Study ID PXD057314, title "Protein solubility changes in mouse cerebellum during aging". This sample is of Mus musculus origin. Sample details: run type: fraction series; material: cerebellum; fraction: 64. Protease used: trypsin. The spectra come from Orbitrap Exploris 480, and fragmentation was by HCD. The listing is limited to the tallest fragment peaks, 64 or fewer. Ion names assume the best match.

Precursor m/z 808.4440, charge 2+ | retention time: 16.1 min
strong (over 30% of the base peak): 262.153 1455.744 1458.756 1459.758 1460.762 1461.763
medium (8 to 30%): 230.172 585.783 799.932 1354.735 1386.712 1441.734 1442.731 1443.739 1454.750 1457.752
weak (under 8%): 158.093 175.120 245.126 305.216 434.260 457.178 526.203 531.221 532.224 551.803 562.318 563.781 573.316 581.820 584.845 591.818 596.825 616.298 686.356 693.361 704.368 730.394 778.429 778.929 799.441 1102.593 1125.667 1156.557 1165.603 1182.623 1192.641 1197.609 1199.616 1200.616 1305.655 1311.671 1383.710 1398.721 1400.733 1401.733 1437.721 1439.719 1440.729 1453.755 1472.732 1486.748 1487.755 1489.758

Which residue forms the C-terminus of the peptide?
R (arginine).

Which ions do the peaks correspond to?
y1-NH3 158.093
y1 175.120
y2-NH3 245.126
y2 262.153
cleaved tag 305.216
b1 434.260
b2 562.318
y7++ 591.818
b3 693.361
prec-H2O++ 799.441
prec-NH3++ 799.932
b4 1125.667
y7-NH3 1165.603
y7 1182.623
b6 1354.735

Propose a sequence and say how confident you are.
(+304.21)-EQMK(+304.21)NDSR 99%

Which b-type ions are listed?
b1, b2, b3, b4 and b6.